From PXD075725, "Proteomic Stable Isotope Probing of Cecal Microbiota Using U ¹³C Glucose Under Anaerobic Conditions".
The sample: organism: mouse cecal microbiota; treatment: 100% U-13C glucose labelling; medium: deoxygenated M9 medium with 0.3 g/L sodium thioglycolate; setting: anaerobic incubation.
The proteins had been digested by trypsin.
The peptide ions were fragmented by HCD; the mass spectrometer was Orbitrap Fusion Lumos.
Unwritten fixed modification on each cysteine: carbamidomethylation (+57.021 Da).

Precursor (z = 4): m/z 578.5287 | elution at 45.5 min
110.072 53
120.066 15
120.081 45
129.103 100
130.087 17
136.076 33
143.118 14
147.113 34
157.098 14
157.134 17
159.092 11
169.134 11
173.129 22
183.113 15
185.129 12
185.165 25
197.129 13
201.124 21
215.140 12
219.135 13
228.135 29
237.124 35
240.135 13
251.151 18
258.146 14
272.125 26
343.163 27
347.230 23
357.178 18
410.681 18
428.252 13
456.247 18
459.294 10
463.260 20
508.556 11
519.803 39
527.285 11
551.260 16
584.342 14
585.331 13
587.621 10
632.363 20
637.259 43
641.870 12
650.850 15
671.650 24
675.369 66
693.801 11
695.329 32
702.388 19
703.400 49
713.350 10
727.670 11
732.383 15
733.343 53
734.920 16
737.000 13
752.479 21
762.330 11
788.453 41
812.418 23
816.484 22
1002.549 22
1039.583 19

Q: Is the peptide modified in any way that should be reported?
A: No, there is none to report.

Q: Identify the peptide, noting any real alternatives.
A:
1. INAHDCHYFDLHLSELAQK (very high, 99%)

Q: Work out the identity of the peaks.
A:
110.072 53 H immonium
120.066 15 unassigned
120.081 45 F immonium
129.103 100 y1-H2O
130.087 17 y1-NH3
136.076 33 Y immonium
143.118 14 unassigned
147.113 34 y1
157.098 14 unassigned
157.134 17 internal-LA-CO
159.092 11 unassigned
169.134 11 unassigned
173.129 22 internal-LS-CO
183.113 15 internal-LS-H2O
185.129 12 internal-LA
185.165 25 unassigned
197.129 13 unassigned
201.124 21 internal-LS
215.140 12 unassigned
219.135 13 unassigned
228.135 29 b2
237.124 35 unassigned
240.135 13 unassigned
251.151 18 internal-LH
258.146 14 y2-NH3
272.125 26 unassigned
343.163 27 unassigned
347.230 23 unassigned
357.178 18 unassigned
410.681 18 unassigned
428.252 13 unassigned
456.247 18 unassigned
459.294 10 y4
463.260 20 y8++
508.556 11 b12+++
519.803 39 y9++
527.285 11 unassigned
551.260 16 b5
584.342 14 unassigned
585.331 13 unassigned
587.621 10 y14+++
632.363 20 unassigned
637.259 43 b10++
641.870 12 unassigned
650.850 15 y11++
671.650 24 y16+++
675.369 66 y6
693.801 11 b11++
695.329 32 y17+++
702.388 19 unassigned
703.400 49 unassigned
713.350 10 unassigned
727.670 11 unassigned
732.383 15 y12++
733.343 53 y18+++
734.920 16 unassigned
737.000 13 unassigned
752.479 21 unassigned
762.330 11 b12++
788.453 41 y7
812.418 23 unassigned
816.484 22 unassigned
1002.549 22 unassigned
1039.583 19 unassigned

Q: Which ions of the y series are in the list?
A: y1, y4, y6, y7, y8, y9, y11, y12, y14, y16, y17 and y18.

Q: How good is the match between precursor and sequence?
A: The error is +0.2 ppm relative to the theoretical m/z of 578.5286.